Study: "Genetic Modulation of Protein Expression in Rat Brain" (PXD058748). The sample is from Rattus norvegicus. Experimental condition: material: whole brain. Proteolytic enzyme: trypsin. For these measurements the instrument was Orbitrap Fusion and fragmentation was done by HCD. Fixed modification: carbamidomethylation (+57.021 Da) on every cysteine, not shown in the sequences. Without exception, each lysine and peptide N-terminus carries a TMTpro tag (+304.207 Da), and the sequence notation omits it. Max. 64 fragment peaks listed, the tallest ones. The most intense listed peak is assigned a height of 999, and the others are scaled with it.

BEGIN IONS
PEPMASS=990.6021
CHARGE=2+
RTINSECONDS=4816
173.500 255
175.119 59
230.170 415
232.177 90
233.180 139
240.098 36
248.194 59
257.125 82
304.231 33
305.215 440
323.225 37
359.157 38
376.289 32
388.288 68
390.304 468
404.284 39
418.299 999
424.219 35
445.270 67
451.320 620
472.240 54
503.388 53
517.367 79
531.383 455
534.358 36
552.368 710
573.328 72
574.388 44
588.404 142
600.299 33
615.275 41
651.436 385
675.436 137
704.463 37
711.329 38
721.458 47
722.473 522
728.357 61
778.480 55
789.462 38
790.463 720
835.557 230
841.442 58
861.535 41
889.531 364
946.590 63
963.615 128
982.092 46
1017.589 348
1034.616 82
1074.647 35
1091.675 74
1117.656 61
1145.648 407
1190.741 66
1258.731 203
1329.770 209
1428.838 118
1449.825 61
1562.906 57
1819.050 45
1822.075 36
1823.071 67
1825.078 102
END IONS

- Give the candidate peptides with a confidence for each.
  {"ILGSDVQQIAVTK": "near certain"}

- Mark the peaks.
  int. QQ (257.125); intact tag (305.215); int. GSDV (359.157); a1 (390.304); b1 (418.299); y1 (451.320); a2 (503.388); b2 (531.383); y2-H2O (534.358); y2 (552.368); b3 (588.404); y3 (651.436); b4 (675.436); y4-H2O (704.463); y4 (722.473); b5 (790.463); y5 (835.557); a6 (861.535); b6 (889.531); y6-NH3 (946.590); y6 (963.615); p-NH3++ (982.092); b7 (1017.589); y7-NH3 (1074.647); y7 (1091.675); a8 (1117.656); b8 (1145.648); y8 (1190.741); b9 (1258.731); b10 (1329.770); b11 (1428.838); y11 (1449.825); y12 (1562.906)

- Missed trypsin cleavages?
  It has none.

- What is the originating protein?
  Plasminogen (Plg, Q01177), residues 646 to 658.

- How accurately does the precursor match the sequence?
  Calc. m/z 990.6029, error -0.8 ppm.